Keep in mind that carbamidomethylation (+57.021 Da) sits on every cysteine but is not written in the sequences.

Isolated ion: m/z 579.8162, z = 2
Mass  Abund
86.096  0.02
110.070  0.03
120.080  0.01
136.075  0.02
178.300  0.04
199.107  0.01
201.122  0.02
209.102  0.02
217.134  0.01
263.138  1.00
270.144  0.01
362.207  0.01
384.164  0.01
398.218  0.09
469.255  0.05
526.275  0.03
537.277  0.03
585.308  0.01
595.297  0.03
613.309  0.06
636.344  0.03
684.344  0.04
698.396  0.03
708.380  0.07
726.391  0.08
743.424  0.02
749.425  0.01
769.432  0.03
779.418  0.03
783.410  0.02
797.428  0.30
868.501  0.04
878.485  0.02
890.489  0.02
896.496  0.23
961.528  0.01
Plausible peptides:
1) IFHAGSLAVPF | firm
Precursor mass error: -4.7 ppm
Explained intensity: 88%
Bond coverage: 7 of 10
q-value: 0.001
Taxon: Methanococcus maripaludis
Measured neutral mass: 1157.618 Da
Peptide ends: one end was not made by the enzyme
Ion assignments: 86.10 -> immonium L/I | 110.07 -> immonium H | 120.08 -> immonium F | 201.12 -> internal SL | 209.10 -> internal HA | 263.14 -> y2 | 362.21 -> y3 | 398.22 -> b3 | 469.26 -> b4 | 526.28 -> b5 | 585.31 -> a6 | 595.30 -> b6-H2O | 613.31 -> b6 | 698.40 -> a7 | 708.38 -> b7-H2O | 726.39 -> b7 | 769.43 -> a8 | 779.42 -> b8-H2O | 797.43 -> b8 | 868.50 -> a9 | 878.49 -> b9-H2O | 896.50 -> b9

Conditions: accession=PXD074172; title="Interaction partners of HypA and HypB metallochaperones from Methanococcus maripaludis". Sample species: Methanococcus maripaludis. Proteolysis: trypsin. Mass spectrometer: Orbitrap Fusion Lumos.